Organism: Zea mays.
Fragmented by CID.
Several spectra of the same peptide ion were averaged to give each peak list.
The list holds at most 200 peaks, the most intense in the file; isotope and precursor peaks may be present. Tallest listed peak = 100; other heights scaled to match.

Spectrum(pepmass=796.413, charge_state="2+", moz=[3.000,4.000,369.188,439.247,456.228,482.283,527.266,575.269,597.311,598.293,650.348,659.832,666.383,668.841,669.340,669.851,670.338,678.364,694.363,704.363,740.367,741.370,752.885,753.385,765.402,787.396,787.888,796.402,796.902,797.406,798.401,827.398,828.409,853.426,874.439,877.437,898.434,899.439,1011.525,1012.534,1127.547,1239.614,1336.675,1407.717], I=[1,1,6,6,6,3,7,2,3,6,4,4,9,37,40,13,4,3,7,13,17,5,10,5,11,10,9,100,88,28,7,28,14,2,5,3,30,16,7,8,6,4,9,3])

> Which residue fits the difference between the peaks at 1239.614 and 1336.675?
The gap amounts to 97.061; the matching residue is proline (P) at residue mass 97.053.

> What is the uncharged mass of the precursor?
1590.811 Da. Working: subtract the proton mass 1.00728 from the m/z, then multiply by 2.

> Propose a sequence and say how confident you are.
SPAPLDLASAAAASGHR
Probability: 99%
Close rivals: n/a

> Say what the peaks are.
369.188  y3
456.228  y4
527.266  y5
598.293  y6
669.340  y7
740.367  y8
827.398  y9
898.434  y10
1011.525  y11
1239.614  y13
1336.675  y14
668.841  y14(2+)
1407.717  y15
704.363  y15(2+)
752.885  y16(2+)
694.363  b7
765.402  b8
659.832  y14-H2O(2+)
787.396  p-H2O(2+)
787.888  p-NH3(2+)
796.402  p(2+)
439.247  internal PLDL
597.311  internal PLDLAS
670.338  y7 isotope
741.370  y8 isotope
753.385  y16(2+) isotope
796.902  p(2+) isotope
797.406  p(2+) 2nd isotope
828.409  y9 isotope
899.439  y10 isotope
1012.534  y11 isotope

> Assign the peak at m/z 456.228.
Ion y4 is the peak at m/z 456.228: the last 4 residues (SGHR), charge 1+.